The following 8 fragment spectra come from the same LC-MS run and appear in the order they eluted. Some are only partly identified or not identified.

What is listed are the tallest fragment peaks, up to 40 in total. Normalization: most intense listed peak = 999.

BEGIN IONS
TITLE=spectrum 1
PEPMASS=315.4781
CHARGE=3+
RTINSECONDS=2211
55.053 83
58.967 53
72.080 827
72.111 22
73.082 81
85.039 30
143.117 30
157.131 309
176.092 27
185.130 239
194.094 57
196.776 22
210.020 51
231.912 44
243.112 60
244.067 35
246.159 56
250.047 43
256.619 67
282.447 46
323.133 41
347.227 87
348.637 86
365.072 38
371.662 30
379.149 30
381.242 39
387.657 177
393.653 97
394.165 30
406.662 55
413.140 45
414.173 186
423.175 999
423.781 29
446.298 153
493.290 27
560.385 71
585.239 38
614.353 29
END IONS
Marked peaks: [(246.159, "y2 +AR"), (323.133, "y5++ +D(+37.95)VF"), (387.657, "y6++ +E"), (423.175, "y7++ +A"), (379.149, "y6-NH3++"), (414.173, "y7-H2O++"), (143.117, "a2"), (72.080, "imm V")]
Peptide call: VAEDVFAR plus a calcium ion in place of two protons (+37.947 Da), site not determined - 70%

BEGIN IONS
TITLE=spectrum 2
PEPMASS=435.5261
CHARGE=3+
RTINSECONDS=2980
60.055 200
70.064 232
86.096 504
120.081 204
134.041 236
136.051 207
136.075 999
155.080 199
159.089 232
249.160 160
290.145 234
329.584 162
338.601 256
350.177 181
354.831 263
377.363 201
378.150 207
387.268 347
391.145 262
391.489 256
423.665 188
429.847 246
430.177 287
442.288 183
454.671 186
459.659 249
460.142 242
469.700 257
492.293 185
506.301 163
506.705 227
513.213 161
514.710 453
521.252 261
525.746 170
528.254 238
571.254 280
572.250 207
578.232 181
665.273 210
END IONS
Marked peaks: no assignments
Peptide call: none found

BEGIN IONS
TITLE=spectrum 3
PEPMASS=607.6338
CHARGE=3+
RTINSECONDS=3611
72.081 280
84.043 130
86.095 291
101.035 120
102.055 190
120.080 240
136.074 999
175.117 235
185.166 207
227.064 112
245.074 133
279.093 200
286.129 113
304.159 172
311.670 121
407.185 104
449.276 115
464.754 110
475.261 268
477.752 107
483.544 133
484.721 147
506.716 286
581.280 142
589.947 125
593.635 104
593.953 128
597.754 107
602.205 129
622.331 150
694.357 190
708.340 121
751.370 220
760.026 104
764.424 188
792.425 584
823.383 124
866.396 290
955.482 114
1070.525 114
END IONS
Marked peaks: [(175.117, "y1 +R"), (304.159, "y2 +E"), (475.261, "y3 +K(+43.01)"), (622.331, "y4 +F"), (311.670, "y4++"), (751.370, "y5 +E"), (866.396, "y6 +D"), (792.425, "b7"), (955.482, "b8 +Y"), (1070.525, "b9 +D"), (506.716, "y7-NH3++"), (185.166, "a2"), (764.424, "a7"), (227.064, "int ED-H2O"), (245.074, "int ED"), (72.081, "imm V"), (84.043, "imm E-H2O"), (86.095, "imm L/I"), (102.055, "imm E"), (120.080, "imm F"), (136.074, "imm Y")]
Peptide call: LVVHEDVYDEFK(+43.01)ER - 90%
Bond coverage: 7 of 13
From protein: Aldehyde dehydrogenase (putA, I3R3V2)
Stretches of unproven order: L1-V7

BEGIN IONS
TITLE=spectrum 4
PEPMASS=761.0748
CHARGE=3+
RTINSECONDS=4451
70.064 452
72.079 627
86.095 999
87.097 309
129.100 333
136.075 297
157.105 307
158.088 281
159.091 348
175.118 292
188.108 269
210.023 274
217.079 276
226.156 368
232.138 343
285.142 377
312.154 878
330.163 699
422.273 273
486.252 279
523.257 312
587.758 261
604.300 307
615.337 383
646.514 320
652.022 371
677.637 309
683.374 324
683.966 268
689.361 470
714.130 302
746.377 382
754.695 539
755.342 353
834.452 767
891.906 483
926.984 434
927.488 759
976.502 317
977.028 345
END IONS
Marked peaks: [(175.118, "y1 +R"), (232.138, "y2 +G"), (834.452, "y15++"), (926.984, "y17++ +GQ"), (976.502, "y18++ +V"), (217.079, "b2 +DT"), (330.163, "b3 +I"), (486.252, "b5 +VG"), (312.154, "b3-H2O"), (70.064, "imm P"), (72.079, "imm V"), (86.095, "imm L/I"), (136.075, "imm Y"), (927.488, "y17++ M+1")]
Peptide call: DTIVGQPK(+43.01)LGLGPLHTTYDGR - 35%

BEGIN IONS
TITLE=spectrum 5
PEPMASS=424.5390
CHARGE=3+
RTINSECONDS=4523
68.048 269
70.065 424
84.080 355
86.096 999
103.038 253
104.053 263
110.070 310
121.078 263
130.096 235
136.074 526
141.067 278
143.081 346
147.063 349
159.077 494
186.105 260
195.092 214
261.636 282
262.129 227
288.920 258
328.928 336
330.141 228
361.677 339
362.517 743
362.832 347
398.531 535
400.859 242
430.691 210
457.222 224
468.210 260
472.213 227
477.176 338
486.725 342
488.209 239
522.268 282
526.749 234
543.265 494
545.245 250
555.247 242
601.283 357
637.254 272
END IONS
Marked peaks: no assignments
Peptide call: none found

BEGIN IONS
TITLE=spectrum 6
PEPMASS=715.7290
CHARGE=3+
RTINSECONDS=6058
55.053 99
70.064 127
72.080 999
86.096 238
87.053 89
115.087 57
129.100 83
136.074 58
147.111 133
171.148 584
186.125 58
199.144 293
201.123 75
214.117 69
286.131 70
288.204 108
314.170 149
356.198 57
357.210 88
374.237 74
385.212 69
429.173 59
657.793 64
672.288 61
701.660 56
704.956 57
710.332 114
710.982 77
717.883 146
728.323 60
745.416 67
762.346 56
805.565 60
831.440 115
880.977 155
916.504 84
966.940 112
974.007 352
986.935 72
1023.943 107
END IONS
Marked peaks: no assignments
Peptide call: none found

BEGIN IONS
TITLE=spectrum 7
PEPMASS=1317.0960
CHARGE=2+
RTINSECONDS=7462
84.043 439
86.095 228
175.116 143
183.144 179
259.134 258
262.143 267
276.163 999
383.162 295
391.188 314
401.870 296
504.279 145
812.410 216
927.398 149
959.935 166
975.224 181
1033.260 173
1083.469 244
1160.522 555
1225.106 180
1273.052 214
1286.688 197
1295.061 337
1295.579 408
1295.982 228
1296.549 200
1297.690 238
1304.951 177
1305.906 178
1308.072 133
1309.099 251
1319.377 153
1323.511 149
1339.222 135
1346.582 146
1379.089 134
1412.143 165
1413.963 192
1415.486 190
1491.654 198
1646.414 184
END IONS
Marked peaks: no assignments
Peptide call: unidentified

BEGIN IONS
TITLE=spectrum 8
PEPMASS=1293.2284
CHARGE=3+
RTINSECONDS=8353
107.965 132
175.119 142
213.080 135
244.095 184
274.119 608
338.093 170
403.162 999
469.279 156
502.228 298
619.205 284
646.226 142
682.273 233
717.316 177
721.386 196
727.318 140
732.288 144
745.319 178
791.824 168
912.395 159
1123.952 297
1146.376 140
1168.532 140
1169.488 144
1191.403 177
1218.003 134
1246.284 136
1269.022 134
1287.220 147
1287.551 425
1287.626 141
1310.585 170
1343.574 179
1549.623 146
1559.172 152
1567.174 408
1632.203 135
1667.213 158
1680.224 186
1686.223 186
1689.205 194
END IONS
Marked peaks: [(175.119, "y1 +R"), (1567.174, "y27++"), (274.119, "b2 +SW"), (403.162, "b3 +E"), (502.228, "b4 +V"), (745.319, "b6 +NE"), (717.316, "y6-H2O"), (912.395, "y16-H2O++"), (1680.224, "y29-NH3++"), (727.318, "b6-H2O"), (1287.220, "precursor-H2O+++"), (1287.551, "precursor-NH3+++"), (244.095, "int NE")]
Peptide call: SWEVNEPEELETVLETLEGIQDEFNSSQSDETR plus a calcium ion in place of two protons (+37.947 Da), site not determined - 40%

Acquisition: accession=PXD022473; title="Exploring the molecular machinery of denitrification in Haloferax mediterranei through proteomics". The sample analysed here came from Haloferax mediterranei ATCC 33500. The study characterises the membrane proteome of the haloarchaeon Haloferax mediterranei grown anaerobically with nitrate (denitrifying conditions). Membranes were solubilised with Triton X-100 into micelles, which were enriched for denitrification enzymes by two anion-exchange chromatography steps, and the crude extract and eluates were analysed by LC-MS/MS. Experimental condition: strain: R-4 (ATCC 33500); material: membrane fraction (detergent micelles); genotype: wild type; treatment: anaerobic with 50 mM nitrate (denitrifying); time: 6 days anaerobic incubation; medium: 20% salt water with 0.5% yeast extract; extract: Triton X-100 solubilised membrane proteins; method: reversed-phase peptide LC, positive ESI QTOF, Auto MS/MS. Proteolysis was carried out with trypsin. Acquired with CID fragmentation.